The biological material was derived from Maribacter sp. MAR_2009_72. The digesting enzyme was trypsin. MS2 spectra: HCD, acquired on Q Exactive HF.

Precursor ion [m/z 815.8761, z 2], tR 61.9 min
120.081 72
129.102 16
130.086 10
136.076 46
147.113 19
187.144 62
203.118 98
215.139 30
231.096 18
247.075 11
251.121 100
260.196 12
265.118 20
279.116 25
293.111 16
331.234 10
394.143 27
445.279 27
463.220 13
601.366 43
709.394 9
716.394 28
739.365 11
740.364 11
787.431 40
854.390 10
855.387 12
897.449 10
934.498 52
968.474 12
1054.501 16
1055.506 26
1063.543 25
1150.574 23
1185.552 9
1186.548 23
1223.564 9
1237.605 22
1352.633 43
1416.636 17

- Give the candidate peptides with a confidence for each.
    FMDSSEFADGVNALK | 0.99

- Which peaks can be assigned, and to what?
  120.081  imm(F)
129.102  y1-H2O
130.086  y1-NH3
147.113  y1
247.075  int(MD)
251.121  a2
260.196  y2
279.116  b2
331.234  y3
394.143  b3
445.279  y4
601.366  y6
716.394  y7
787.431  y8
934.498  y9
1063.543  y10
1150.574  y11
1237.605  y12
1352.633  y13
Further peaks fit a co-eluting peptide: TLTEMSLDYLNSDK, 2+, precursor 815.39. Ions: b2 215.139, y6 739.365, y7 854.390, y9 1054.501, y10 1185.552